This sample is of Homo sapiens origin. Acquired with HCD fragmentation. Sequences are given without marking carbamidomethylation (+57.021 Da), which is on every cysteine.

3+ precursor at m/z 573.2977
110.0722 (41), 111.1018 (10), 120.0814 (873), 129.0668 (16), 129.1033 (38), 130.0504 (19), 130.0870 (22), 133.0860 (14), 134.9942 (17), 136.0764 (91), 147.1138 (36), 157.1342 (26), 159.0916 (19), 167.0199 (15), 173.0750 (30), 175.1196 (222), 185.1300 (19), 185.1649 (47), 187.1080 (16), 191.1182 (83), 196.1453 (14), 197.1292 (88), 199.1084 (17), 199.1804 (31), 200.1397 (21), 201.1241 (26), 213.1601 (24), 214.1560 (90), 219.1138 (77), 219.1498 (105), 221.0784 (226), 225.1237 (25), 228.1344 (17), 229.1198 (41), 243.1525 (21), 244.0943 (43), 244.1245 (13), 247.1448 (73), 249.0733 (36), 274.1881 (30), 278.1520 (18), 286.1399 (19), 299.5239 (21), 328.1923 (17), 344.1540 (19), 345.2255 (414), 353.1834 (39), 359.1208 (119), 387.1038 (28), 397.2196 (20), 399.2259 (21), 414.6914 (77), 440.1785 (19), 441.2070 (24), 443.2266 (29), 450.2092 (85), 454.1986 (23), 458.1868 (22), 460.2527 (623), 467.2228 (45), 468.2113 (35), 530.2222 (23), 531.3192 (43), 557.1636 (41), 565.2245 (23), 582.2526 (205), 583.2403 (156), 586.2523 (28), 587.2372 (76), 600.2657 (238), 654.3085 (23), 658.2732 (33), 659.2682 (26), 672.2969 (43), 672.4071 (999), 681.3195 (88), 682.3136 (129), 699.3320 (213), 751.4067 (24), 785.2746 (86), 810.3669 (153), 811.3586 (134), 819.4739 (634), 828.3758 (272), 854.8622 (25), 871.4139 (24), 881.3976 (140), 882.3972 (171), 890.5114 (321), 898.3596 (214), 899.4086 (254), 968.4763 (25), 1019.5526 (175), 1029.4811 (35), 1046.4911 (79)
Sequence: QIGADDVEAFVIDAVR
Certainty: confident, 99%
Calculated mass: 1716.8683 Da; Share of listed intensity explained: 74%; From protein: Eukaryotic translation initiation factor 3 subunit M (EIF3M, Q7L2H7); Protein's organism: Homo sapiens
Fragment annotation: [(175.1196, "y1"), (274.1881, "y2"), (345.2255, "y3"), (460.2527, "y4"), (672.4071, "y6"), (819.4739, "y7"), (890.5114, "y8"), (1019.5526, "y9"), (600.2657, "b6"), (699.3320, "b7"), (828.3758, "b8"), (899.4086, "b9"), (1046.4911, "b10"), (443.2266, "y4-NH3"), (225.1237, "b2-NH3"), (353.1834, "b4-NH3"), (467.2228, "b5-H2O"), (468.2113, "b5-NH3"), (582.2526, "b6-H2O"), (583.2403, "b6-NH3"), (681.3195, "b7-H2O"), (810.3669, "b8-H2O"), (881.3976, "b9-H2O"), (214.1560, "a2"), (871.4139, "a9"), (129.0668, "internal GA"), (185.1649, "internal VI-CO"), (191.1182, "internal AF-CO"), (201.1241, "internal VE-CO"), (213.1601, "internal VI"), (219.1138, "internal AF"), (219.1498, "internal FV-CO"), (229.1198, "internal VE"), (244.0943, "internal GAD"), (247.1448, "internal FV"), (286.1399, "internal DAV"), (359.1208, "internal GADD"), (399.2259, "internal VIDA"), (120.0814, "immonium F")]